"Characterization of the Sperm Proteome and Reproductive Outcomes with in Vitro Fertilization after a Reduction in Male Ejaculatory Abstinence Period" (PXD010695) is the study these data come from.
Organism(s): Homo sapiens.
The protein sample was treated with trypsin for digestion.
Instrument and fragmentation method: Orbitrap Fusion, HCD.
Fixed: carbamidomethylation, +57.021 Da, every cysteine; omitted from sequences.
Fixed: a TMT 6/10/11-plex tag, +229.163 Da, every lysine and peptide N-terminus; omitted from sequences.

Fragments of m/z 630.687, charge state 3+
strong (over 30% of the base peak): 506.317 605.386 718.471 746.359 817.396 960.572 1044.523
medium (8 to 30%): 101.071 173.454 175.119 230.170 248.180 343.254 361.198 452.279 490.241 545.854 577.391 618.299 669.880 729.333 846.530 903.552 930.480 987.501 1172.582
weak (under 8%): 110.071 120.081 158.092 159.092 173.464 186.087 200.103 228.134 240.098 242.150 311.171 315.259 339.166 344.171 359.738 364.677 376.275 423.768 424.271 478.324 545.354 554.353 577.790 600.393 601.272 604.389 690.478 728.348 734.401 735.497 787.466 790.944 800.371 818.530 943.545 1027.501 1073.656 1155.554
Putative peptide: LYVLQGGLAQQEWR, almost certain, 99%
Formula: C84[13C]4H137N22[15N]O23; Monoisotopic mass: 1889.0362 Da; Share of listed intensity explained: 83%; Bond coverage: 13 of 13; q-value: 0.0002; From protein: Proteasome activator complex subunit 4 (PSME4, Q14997); Position in protein: 1465-1478; Order not shown by the fragments: none
Assigned peaks:
* 101.07 = Q immonium
* 158.09 = y1-NH3
* 159.09 = W immonium
* 175.12 = y1
* 186.09 = internal-QG
* 200.10 = internal-AQ
* 228.13 = internal-GGL
* 230.17 = whole tag
* 242.15 = internal-LQ
* 315.26 = a1
* 343.25 = b1
* 344.17 = y2-NH3
* 361.20 = y2
* 364.68 = y5-H2O 2+
* 478.32 = a2
* 490.24 = y3
* 506.32 = b2
* 577.39 = a3
* 577.79 = y10-H2O 2+
* 601.27 = y4-NH3
* 605.39 = b3
* 618.30 = y4
* 690.48 = a4
* 718.47 = b4
* 728.35 = y5-H2O
* 729.33 = y5-NH3
* 746.36 = y5
* 800.37 = y6-NH3
* 817.40 = y6
* 818.53 = a5
* 846.53 = b5
* 903.55 = b6
* 930.48 = y7
* 943.55 = b7-NH3
* 960.57 = b7
* 987.50 = y8
* 1027.50 = y9-NH3
* 1044.52 = y9
* 1073.66 = b8
* 1155.55 = y10-NH3
* 1172.58 = y10